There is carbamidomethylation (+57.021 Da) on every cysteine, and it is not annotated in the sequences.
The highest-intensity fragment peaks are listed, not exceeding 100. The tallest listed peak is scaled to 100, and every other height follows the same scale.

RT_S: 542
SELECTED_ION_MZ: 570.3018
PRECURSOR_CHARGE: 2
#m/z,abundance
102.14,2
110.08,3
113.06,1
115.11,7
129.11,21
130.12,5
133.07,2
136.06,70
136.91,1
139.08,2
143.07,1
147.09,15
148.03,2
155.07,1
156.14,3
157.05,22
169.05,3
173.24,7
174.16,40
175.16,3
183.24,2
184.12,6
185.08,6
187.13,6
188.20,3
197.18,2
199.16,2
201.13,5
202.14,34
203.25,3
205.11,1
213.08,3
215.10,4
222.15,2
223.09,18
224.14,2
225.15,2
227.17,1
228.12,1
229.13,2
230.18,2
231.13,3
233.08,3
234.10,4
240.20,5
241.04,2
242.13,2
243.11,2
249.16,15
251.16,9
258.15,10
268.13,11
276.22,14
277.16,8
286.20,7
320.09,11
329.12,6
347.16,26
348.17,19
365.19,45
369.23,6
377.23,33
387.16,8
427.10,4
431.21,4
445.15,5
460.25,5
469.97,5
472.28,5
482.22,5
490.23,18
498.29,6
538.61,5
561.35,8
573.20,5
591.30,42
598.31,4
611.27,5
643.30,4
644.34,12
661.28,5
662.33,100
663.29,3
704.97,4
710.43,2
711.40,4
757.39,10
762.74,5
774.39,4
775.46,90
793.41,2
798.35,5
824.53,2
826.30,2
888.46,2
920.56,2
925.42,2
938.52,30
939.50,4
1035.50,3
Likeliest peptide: NSYLATLTEK - 99%
PTMs: none | Precursor error: +1.8 ppm | Matched intensity: 64% | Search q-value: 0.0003 | Measured neutral mass: 1138.589 Da | Stretches of unproven order: N1-S2
Fragment ions:
129.11 → y1-H2O
136.06 → imm(Y)
147.09 → y1
174.16 → a2
184.12 → b2-H2O
202.14 → b2
258.15 → y2-H2O
276.22 → y2
347.16 → b3-H2O
365.19 → b3
377.23 → y3
460.25 → b4-H2O
472.28 → y4-H2O
490.23 → y4
591.30 → y5
644.34 → y6-H2O
662.33 → y6
663.29 → y6 isotope
757.39 → y7-H2O
775.46 → y7
920.56 → y8-H2O
938.52 → y8
939.50 → y8 isotope

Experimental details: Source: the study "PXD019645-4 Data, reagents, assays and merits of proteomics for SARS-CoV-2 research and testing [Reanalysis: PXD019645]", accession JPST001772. Digestion was done with trypsin. Acquisition instrument: Orbitrap Fusion Lumos. Expect fragment mass errors of up to 0.5 m/z.